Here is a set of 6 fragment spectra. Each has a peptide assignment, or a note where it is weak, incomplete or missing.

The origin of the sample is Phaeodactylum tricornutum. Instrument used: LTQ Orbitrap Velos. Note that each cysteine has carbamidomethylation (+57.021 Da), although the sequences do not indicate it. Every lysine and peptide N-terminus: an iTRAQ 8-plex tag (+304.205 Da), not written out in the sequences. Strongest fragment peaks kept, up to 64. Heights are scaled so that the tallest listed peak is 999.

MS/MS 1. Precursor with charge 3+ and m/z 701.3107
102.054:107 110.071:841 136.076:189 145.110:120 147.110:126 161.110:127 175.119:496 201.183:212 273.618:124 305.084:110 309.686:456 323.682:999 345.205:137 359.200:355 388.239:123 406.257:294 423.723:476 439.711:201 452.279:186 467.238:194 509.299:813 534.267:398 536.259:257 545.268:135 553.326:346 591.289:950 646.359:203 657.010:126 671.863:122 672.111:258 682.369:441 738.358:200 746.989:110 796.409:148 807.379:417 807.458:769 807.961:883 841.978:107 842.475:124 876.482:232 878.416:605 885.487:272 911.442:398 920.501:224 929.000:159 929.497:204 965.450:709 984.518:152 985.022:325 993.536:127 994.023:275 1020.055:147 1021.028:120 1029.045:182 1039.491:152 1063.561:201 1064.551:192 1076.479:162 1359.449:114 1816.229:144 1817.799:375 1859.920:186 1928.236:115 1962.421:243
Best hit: TFENDQSAS[Phospho]FGPFDR, firm
What each peak is: 102.054 = immonium E, 175.119 = y1, 406.257 = b1, 439.711 = y8-H3PO4++, 534.267 = y4, 553.326 = b2, 591.289 = y5, 682.369 = b3, 738.358 = y6, 796.409 = b4, 807.379 = y7-H3PO4, 878.416 = y8-H3PO4, 911.442 = b5, 965.450 = y9-H3PO4, 1039.491 = b6

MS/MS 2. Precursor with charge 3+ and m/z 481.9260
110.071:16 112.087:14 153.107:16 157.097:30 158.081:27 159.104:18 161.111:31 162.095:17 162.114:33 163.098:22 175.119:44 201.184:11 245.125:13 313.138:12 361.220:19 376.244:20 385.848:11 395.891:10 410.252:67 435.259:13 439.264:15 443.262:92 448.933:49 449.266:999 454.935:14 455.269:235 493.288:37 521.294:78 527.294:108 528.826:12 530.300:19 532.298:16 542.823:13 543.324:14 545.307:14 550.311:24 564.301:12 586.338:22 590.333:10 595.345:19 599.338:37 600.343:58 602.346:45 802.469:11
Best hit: ASSLRPS[Phospho]VSR, firm
What each peak is: 112.087 = immonium R-NH3, 175.119 = y1, 245.125 = y2-NH3, 313.138 = y5++, 361.220 = y3, 376.244 = b1, 410.252 = b5++, 449.266 = prec-H3PO4+++, 493.288 = b7-H3PO4++, 527.294 = y5-H3PO4, 532.298 = b3-H2O, 542.823 = b8-H3PO4++, 543.324 = b8-H3PO4++ isotope, 550.311 = b3, 586.338 = b9-H3PO4++, 802.469 = b5-NH3

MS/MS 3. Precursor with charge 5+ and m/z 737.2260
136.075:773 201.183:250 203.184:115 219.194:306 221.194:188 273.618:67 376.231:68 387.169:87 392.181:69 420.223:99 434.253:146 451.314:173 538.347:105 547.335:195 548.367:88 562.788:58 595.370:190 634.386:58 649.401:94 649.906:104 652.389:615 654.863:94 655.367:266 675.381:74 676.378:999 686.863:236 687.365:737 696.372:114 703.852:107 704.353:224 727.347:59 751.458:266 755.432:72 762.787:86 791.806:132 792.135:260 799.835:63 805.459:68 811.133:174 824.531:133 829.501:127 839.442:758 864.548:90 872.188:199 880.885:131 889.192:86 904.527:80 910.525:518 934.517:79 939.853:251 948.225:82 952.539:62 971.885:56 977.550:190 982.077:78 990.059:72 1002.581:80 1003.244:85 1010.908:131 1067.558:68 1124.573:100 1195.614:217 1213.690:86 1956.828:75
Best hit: ELEYLDGAISNGKKPM[Oxidation]AAIVGGSK as its M+1 isotope, fair; alternatively ELEYLDGAISN[Deamidated]GKKPM[Oxidation]AAIVGGSK, speculative
A deamidated peptide is hard to tell from a heavier isotope of the unmodified one.
What each peak is (first sequence): 136.075 = immonium Y, 376.231 = y5++, 387.169 = int PM[Oxidation]AA, 392.181 = int YLD, 434.253 = b1, 451.314 = y1, 538.347 = y2, 547.335 = b2, 595.370 = y3, 634.386 = y4-H2O, 652.389 = y4, 676.378 = b3, 751.458 = y5, 762.787 = y14+++, 791.806 = y15+++, 792.135 = y15+++ isotope, 811.133 = b14+++, 829.501 = y16+++, 839.442 = b4, 864.548 = y6, 872.188 = y18+++, 910.525 = y19+++, 934.517 = b5-H2O, 939.853 = b18+++, 948.225 = y20+++, 952.539 = b5, 977.550 = b19+++, 1002.581 = y21+++, 1067.558 = b6, 1124.573 = b7, 1195.614 = b8

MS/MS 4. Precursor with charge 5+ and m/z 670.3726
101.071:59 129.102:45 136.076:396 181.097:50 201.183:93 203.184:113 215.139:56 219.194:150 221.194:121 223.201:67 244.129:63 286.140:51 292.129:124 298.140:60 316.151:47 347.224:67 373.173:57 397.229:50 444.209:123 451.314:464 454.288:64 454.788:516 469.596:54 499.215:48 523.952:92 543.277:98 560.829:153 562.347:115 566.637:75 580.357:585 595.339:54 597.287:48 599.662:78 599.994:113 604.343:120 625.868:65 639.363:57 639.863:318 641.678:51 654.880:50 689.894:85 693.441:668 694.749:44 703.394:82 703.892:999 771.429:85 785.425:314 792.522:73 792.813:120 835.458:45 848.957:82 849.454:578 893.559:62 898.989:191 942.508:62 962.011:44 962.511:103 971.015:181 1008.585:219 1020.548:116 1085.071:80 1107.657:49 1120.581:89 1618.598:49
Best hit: GGGKPDSAQYQVSGVEAVDTVLEK as its M+1 isotope, firm
What each peak is: 101.071 = immonium Q, 136.076 = immonium Y, 244.129 = int VSG, 286.140 = int GVE, 292.129 = int QY, 298.140 = int VDT-H2O, 316.151 = int VDT, 347.224 = y3++, 373.173 = int SGVE, 451.314 = y1, 454.788 = b4++, 499.215 = int PDSAQ, 560.829 = b6++, 562.347 = y2-H2O, 580.357 = y2, 595.339 = b7-H2O++, 604.343 = b7++, 639.863 = b8++, 693.441 = y3, 703.892 = b9++, 785.425 = b10++, 792.522 = y4, 849.454 = b11++, 893.559 = y5, 898.989 = b12++, 942.508 = b13++, 962.011 = b14-H2O++, 962.511 = b14-NH3++, 971.015 = b14++, 1008.585 = y6, 1020.548 = b15++, 1085.071 = b16++, 1107.657 = y7, 1120.581 = b17++

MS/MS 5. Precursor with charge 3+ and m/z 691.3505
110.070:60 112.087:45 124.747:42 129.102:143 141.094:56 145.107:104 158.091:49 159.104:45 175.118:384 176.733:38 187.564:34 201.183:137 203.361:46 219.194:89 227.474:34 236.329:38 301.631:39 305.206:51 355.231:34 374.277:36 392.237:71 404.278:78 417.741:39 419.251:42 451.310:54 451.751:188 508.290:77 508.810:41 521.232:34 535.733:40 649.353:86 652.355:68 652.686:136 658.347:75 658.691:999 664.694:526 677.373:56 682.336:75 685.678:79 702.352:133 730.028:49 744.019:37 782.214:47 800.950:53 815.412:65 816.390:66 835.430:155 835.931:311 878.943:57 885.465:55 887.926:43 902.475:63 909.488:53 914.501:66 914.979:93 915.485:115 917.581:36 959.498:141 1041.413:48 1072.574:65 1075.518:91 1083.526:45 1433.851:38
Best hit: SVGERS[Phospho]IGSIGQVAGDR, good
What each peak is: 112.087 = immonium R-NH3, 158.091 = y1-NH3, 175.118 = y1, 392.237 = b1, 451.751 = y9++, 508.290 = b7-H3PO4++, 649.353 = y13-H3PO4++, 658.691 = prec-H3PO4+++, 677.373 = b4, 685.678 = prec-NH3+++, 702.352 = y7, 815.412 = y8, 885.465 = y9-NH3, 902.475 = y9, 959.498 = y10, 1072.574 = y11

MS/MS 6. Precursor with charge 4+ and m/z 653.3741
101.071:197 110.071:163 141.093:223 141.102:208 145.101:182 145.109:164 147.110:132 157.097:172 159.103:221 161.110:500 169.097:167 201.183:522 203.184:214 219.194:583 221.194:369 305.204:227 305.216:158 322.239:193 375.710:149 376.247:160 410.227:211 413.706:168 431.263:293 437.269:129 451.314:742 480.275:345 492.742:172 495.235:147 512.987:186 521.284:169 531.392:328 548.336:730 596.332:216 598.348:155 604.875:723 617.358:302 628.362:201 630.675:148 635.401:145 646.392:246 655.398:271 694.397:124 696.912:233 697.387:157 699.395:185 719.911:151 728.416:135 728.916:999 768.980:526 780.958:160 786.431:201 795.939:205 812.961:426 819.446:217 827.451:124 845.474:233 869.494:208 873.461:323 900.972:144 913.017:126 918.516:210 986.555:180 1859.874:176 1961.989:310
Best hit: AEGTKITM[Oxidation]PALSSTM[Oxidation]K, firm
What each peak is: 305.216 = whole tag, 376.247 = b1, 451.314 = y1, 548.336 = b5++, 598.348 = y2, 604.875 = b6++, 635.401 = y3-CH4SO, 646.392 = b7-H2O++, 655.398 = b7++, 699.395 = y3, 719.911 = b8-H2O++, 728.916 = b8++, 786.431 = y4, 812.961 = b10++, 869.494 = b11++, 873.461 = y5, 913.017 = b12++, 986.555 = y6